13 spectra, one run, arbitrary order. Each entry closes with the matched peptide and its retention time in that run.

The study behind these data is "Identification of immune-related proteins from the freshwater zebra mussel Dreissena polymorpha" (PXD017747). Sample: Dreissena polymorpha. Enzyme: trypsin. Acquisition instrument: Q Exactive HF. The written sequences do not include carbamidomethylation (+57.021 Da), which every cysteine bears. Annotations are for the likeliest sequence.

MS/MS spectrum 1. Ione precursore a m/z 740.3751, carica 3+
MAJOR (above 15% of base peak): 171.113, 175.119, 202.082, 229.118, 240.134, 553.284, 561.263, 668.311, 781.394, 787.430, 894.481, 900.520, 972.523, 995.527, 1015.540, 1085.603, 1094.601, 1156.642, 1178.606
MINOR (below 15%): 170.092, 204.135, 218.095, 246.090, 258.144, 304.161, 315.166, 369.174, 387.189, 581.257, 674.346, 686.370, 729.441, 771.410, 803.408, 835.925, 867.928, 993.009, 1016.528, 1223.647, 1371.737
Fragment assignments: 204.135 (y2); 729.441 (y6); 972.523 (y8); 1085.603 (y9); 1156.642 (y10); 1371.737 (y12); 686.370 (y12 2+); 803.408 (y14 2+); 867.928 (y15 2+); 171.113 (b2); 258.144 (b3); 315.166 (y3-NH3); 771.410 (y14-CH4SO 2+); 835.925 (y15-CH4SO 2+); 240.134 (b3-H2O)
Ranked matches:
#1 AVSNLESM[Oxidation]SQALNELRQQGK (prob. 99%)
Another precursor seems to contribute: GTVEVTILDPSGHR, charge 2, m/z 740.89; its peaks: 175.119 (y1); 387.189 (b4); 553.284 (y5); 668.311 (y6); 781.394 (y7); 894.481 (y8); 995.527 (y9); 1094.601 (y10); 1223.647 (y11)
Recorded at 50.2 min

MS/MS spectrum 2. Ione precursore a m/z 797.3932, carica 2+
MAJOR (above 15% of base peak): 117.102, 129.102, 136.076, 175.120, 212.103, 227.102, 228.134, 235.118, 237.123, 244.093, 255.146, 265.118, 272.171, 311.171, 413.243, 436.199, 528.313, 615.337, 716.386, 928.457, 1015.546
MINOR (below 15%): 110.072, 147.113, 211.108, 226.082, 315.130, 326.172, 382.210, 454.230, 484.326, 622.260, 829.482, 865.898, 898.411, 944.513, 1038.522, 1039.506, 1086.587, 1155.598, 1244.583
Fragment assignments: 147.113 (y1); 528.313 (y5); 829.482 (y8); 944.513 (y9); 1015.546 (y10); 1086.587 (y11); 265.118 (b2); 129.102 (y1-H2O); 237.123 (a2); 311.171 (int(PNV)); 315.130 (int(NEA)); 382.210 (int(PNVA)); 136.076 (imm Y)
Ranked matches:
#1 TYNEAADSTIPNVAK (prob. 99%)
Recorded at 43.5 min

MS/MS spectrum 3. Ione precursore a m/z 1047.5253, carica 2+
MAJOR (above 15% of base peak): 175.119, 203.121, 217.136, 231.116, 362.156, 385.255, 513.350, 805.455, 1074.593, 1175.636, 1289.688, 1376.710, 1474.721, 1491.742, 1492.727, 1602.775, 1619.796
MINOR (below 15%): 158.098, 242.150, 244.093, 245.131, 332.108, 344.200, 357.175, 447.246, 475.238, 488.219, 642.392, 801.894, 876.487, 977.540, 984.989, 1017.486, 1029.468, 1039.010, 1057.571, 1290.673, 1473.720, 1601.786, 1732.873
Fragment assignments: 175.119 (y1); 385.255 (y3); 513.350 (y4); 642.392 (y5); 805.455 (y6); 876.487 (y7); 977.540 (y8); 1074.593 (y9); 1175.636 (y10); 1289.688 (y11); 1376.710 (y12); 1491.742 (y13); 1619.796 (y14); 1732.873 (y15); 231.116 (b2); 362.156 (b3); 475.238 (b4); 1057.571 (y9-NH3); 1473.720 (y13-H2O); 1474.721 (y13-NH3); 1601.786 (y14-H2O); 1602.775 (y14-NH3); 801.894 (y14-NH3 2+); 203.121 (a2); 447.246 (a4); 1039.010 (p-NH3 2+); 217.136 (int(MI-CO)); 242.150 (int(IQ)); 244.093 (int(QD)); 245.131 (int(MI)); 344.200 (int(VMI)); 357.175 (int(IQD)); 488.219 (int(MIQD))
Ranked matches:
#1 MVMIQDSNTPTAYEKPLR (prob. 99%)
Recorded at 51.0 min

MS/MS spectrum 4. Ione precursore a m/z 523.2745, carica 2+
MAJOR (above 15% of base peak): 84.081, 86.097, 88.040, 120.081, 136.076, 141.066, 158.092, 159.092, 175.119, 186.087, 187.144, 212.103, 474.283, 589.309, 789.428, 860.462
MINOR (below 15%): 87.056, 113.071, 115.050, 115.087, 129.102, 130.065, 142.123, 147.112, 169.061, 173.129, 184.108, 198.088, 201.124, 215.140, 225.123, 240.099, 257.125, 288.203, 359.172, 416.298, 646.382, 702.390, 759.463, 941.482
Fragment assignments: 175.119 (y1); 288.203 (y2); 474.283 (y3); 589.309 (y4); 702.390 (y5); 789.428 (y6); 860.462 (y7); 186.087 (b2); 257.125 (b3); 169.061 (b2-NH3); 240.099 (b3-NH3); 87.056 (a1); 158.092 (a2); 173.129 (int(SL-CO)); 201.124 (int(SL)); 86.097 (imm L/I); 88.040 (imm D); 159.092 (imm W)
Ranked matches:
#1 NAASLDWLR (prob. 99%)
Recorded at 63.5 min

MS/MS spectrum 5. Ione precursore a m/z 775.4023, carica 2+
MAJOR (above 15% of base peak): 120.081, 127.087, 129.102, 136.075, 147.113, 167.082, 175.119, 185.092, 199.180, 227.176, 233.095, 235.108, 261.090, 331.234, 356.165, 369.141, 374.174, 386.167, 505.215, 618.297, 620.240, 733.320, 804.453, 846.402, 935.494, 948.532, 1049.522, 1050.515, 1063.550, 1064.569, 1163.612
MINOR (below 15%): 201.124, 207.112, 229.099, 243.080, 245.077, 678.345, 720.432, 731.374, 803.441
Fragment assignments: 147.113 (y1); 331.234 (y3); 720.432 (y6); 1063.550 (y9); 261.090 (b2); 374.174 (b3); 129.102 (y1-H2O); 201.124 (y2-NH3); 243.080 (b2-H2O); 356.165 (b3-H2O); 233.095 (a2); 505.215 (int(PMFE)); 618.297 (int(PMFEI)); 120.081 (imm F)
Ranked matches:
#1 EMLIDPMFEILAK (prob. 99%)
Recorded at 87.2 min

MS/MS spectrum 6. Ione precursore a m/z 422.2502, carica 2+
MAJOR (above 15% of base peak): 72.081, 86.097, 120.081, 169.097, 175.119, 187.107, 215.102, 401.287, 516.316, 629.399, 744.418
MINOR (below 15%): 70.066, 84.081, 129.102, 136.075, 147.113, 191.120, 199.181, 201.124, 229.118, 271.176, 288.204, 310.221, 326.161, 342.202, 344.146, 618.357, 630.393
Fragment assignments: 175.119 (y1); 288.204 (y2); 401.287 (y3); 516.316 (y4); 629.399 (y5); 215.102 (b2); 271.176 (y2-NH3); 187.107 (a2); 201.124 (int(DL-CO)); 229.118 (int(DL)); 342.202 (int(LDL)); 344.146 (int(DLD)); 72.081 (imm V); 86.097 (imm L/I)
Ranked matches:
#1 VDLDLIR (prob. 99%)
Recorded at 60.3 min

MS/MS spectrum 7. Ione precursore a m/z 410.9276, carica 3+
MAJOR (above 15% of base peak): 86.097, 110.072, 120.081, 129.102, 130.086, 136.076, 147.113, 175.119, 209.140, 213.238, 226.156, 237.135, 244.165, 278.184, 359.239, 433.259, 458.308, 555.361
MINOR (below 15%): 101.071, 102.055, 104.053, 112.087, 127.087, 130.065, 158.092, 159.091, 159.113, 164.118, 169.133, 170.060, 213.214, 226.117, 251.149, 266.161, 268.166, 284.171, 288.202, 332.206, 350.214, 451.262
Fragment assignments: 175.119 (y1); 288.202 (y2); 359.239 (y3); 458.308 (y4); 555.361 (y5); 278.184 (y5 2+); 237.135 (b2); 350.214 (b3); 451.262 (b4); 158.092 (y1-NH3); 332.206 (b3-H2O); 433.259 (b4-H2O); 209.140 (a2); 226.156 (int(PK)); 268.166 (int(PVA)); 86.097 (imm L/I); 110.072 (imm H); 112.087 (imm R-NH3)
Ranked matches:
#1 HVITPKPVALR (prob. 99%)
Recorded at 28.0 min

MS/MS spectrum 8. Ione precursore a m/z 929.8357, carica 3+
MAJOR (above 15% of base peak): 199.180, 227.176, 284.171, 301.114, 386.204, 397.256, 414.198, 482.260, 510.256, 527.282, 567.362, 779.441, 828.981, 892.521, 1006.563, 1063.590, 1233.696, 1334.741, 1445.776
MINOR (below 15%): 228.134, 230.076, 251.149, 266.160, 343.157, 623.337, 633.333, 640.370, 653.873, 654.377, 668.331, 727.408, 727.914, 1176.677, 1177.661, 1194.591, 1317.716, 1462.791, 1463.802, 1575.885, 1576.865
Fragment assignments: 284.171 (y2); 397.256 (y3); 567.362 (y5); 779.441 (y7); 892.521 (y8); 1006.563 (y9); 1063.590 (y10); 1176.677 (y11); 1233.696 (y12); 1334.741 (y13); 1462.791 (y14); 1575.885 (y15); 227.176 (b2); 527.282 (b5); 640.370 (b6); 266.160 (y2-H2O); 1317.716 (y13-NH3); 1445.776 (y14-NH3); 510.256 (b5-NH3); 623.337 (b6-NH3); 1194.591 (b12-H2O); 199.180 (a2); 228.134 (int(NL)); 230.076 (int(DN)); 251.149 (int(LH)); 301.114 (int(ADN)); 414.198 (int(IADN)); 633.333 (int(PDAVLH)); 1463.802 (y14 13C)
Ranked matches:
#1 LIADNLVEDGATLQTGIGNLPDAVLHK (prob. 99%)
Recorded at 80.0 min

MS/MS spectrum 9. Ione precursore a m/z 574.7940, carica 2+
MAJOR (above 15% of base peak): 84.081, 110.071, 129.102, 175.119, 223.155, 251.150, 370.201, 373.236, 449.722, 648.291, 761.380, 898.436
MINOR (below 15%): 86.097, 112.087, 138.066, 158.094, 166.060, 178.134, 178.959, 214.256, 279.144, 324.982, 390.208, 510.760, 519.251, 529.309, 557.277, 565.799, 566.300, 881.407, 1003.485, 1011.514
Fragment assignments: 175.119 (y1); 390.208 (y3); 519.251 (y4); 648.291 (y5); 761.380 (y6); 898.436 (y7); 449.722 (y7 2+); 1011.514 (y8); 251.150 (b2); 158.094 (y1-NH3); 881.407 (y7-NH3); 370.201 (b3-H2O); 223.155 (a2); 86.097 (imm L/I); 110.071 (imm H); 112.087 (imm R-NH3)
Ranked matches:
#1 HIHLEESQR (prob. 99%)
Recorded at 14.1 min

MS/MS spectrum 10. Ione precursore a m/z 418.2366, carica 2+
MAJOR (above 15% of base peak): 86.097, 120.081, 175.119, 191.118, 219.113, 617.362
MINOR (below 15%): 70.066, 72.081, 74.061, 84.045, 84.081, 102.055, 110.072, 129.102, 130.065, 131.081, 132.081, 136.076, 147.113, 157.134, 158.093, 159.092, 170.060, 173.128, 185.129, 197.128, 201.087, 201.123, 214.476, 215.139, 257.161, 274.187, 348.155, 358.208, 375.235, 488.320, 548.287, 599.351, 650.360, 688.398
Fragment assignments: 175.119 (y1); 274.187 (y2); 375.235 (y3); 488.320 (y4); 617.362 (y5); 688.398 (y6); 219.113 (b2); 348.155 (b3); 158.093 (y1-NH3); 257.161 (y2-NH3); 358.208 (y3-NH3); 599.351 (y5-H2O); 191.118 (a2); 173.128 (int(TV-CO)); 197.128 (int(LT-H2O)); 201.087 (int(AE)); 201.123 (int(TV)); 215.139 (int(LT)); 72.081 (imm V); 74.061 (imm T); 84.045 (imm E-H2O); 86.097 (imm L/I); 102.055 (imm E); 120.081 (imm F)
Ranked matches:
#1 FAELTVR (prob. 99%)
Recorded at 43.0 min

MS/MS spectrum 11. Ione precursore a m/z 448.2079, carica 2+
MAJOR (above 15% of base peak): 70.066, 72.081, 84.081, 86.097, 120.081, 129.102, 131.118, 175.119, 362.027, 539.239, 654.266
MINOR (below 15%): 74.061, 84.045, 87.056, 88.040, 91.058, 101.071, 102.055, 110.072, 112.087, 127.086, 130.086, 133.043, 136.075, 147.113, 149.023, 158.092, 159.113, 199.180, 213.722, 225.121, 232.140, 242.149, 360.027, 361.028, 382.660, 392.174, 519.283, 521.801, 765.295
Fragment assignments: 175.119 (y1); 232.140 (y2); 392.174 (y3); 539.239 (y4); 654.266 (y5); 242.149 (b2); 158.092 (y1-NH3); 765.295 (y6-NH3); 382.660 (y6-H2O 2+); 225.121 (b2-NH3); 84.045 (imm Q-NH3); 86.097 (imm L/I); 88.040 (imm D); 101.071 (imm Q); 112.087 (imm R-NH3); 120.081 (imm F); 133.043 (imm C(cam))
Ranked matches:
#1 LQDFCGR (prob. 99%)
Recorded at 28.9 min

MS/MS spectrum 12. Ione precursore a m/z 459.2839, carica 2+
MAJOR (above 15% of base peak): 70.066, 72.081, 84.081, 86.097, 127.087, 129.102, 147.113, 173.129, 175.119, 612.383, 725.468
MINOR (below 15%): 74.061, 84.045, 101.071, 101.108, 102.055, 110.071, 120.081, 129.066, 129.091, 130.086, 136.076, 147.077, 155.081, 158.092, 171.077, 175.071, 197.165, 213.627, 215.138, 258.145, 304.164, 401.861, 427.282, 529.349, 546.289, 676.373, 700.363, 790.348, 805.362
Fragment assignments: 175.119 (y1); 529.349 (y4); 676.373 (y5); 158.092 (y1-NH3); 612.383 (y5-CH4SO); 725.468 (y6-CH4SO); 101.108 (a1); 427.282 (p-CH4SO 2+); 84.045 (imm Q-NH3); 84.081 (imm K-NH3); 86.097 (imm L/I); 101.071 (imm Q)
Ranked matches:
#1 KIM[Oxidation]QLLR (prob. 95%)
Recorded at 25.9 min

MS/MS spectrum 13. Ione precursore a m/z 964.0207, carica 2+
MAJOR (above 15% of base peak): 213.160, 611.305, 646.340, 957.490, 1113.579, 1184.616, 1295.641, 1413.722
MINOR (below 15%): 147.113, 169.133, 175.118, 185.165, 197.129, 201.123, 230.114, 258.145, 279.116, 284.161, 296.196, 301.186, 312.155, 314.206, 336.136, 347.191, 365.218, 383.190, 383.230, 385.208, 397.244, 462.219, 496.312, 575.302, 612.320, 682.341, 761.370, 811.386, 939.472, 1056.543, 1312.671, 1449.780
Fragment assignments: 147.113 (y1); 347.191 (y3); 462.219 (y4); 575.302 (y5); 646.340 (y6); 761.370 (y7); 957.490 (y9); 1113.579 (y11); 1184.616 (y12); 1312.671 (y13); 1413.722 (y14); 213.160 (b2); 314.206 (b3); 258.145 (y2-H2O); 939.472 (y9-H2O); 1295.641 (y13-NH3); 296.196 (b3-H2O); 383.230 (b4-H2O); 496.312 (b5-H2O); 185.165 (a2); 169.133 (int(VP-CO)); 197.129 (int(VP)); 201.123 (int(VT)); 230.114 (int(TQ)); 312.155 (int(PVD)); 383.190 (int(PVDA)); 611.305 (int(PVDALD))
Ranked matches:
#1 LVTSLTQAGVPVDALDAEK (prob. 99%)
Recorded at 71.2 min